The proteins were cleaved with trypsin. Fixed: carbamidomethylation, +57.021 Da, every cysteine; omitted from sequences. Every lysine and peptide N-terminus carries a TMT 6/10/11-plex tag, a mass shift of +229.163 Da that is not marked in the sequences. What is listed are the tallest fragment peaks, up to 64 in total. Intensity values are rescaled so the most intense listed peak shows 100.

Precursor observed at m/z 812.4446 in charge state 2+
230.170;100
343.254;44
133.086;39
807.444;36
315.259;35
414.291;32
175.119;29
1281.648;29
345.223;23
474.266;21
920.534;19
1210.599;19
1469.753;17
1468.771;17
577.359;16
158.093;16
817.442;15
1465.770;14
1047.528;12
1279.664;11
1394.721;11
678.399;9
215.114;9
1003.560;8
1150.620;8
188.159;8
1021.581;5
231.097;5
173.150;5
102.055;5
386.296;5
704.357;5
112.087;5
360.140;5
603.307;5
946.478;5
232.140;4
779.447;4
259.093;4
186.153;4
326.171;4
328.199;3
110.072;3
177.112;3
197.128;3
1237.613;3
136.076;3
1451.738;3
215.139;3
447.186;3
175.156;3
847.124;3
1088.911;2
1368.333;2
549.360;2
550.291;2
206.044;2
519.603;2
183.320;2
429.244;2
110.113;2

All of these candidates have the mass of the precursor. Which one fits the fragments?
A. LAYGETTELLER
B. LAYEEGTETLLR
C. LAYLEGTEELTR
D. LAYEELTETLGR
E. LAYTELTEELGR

E. b and y ions with a match: 7 for A, 7 for B, 7 for C, 10 for D and 20 for E.

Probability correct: 99%
Marked peaks:
- immonium E, 102.055
- immonium R-NH3, 112.087
- immonium Y, 136.076
- y1-NH3, 158.093
- y1, 175.119
- int(LT-H2O), 197.128
- y2-NH3, 215.114
- int(LT), 215.139
- whole tag, 230.170
- int(TE), 231.097
- y2, 232.140
- int(EE), 259.093
- a1, 315.259
- y3-NH3, 328.199
- b1, 343.254
- y3, 345.223
- int(TEE), 360.140
- a2, 386.296
- b2, 414.291
- y4, 474.266
- a3, 549.360
- b3, 577.359
- y5, 603.307
- b4, 678.399
- y6, 704.357
- a5, 779.447
- b5, 807.444
- y7, 817.442
- b6, 920.534
- y8, 946.478
- b7-H2O, 1003.560
- b7, 1021.581
- y9, 1047.528
- b8, 1150.620
- y10, 1210.599
- b9, 1279.664
- y11, 1281.648